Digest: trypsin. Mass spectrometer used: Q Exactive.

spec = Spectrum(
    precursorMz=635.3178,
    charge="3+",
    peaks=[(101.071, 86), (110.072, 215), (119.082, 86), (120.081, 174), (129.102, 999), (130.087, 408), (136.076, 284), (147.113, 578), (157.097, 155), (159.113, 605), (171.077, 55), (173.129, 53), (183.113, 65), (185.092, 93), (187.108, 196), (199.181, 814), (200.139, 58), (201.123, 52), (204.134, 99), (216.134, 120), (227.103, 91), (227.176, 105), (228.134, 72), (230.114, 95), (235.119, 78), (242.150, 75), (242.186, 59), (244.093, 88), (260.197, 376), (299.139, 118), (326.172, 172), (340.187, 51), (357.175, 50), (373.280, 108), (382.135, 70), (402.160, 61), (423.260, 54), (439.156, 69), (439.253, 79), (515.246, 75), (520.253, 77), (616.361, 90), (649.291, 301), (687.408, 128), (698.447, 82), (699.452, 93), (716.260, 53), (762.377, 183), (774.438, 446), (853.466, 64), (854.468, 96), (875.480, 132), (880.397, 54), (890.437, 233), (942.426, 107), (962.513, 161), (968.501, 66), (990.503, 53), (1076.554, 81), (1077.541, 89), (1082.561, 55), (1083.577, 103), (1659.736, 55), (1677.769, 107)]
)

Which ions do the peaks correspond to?
147.113 y1 +K, 260.197 y2 +L, 373.280 y3 +L, 616.361 y5 +NE, 687.408 y6 +A, 774.438 y7 +S, 875.480 y8 +T, 962.513 y9 +S, 1076.554 y10 +N, 1677.769 y15, 227.176 b2 +LI, 942.426 b8, 129.102 y1-H2O, 130.087 y1-NH3, 242.186 y2-H2O, 1659.736 y15-H2O, 199.181 a2, 244.093 internal-NE, 357.175 internal-NEL, 382.135 internal-DEH, 402.160 internal-SANE, 439.156 internal-DEHG, 110.072 imm. H, 136.076 imm. Y

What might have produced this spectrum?
LIDEHGYNSTSANELLK
Match confidence: secure, 99%

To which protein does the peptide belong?
ATP-dependent protease PrkA (prkA, P39134), residues 607 to 623.

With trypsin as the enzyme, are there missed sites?
None present.

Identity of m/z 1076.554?
The ion observed at m/z 1076.554 is y10. It represents the last 10 residues (NSTSANELLK), charge 1+.

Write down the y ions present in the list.
y1, y2, y3, y5, y6, y7, y8, y9, y10 and y15.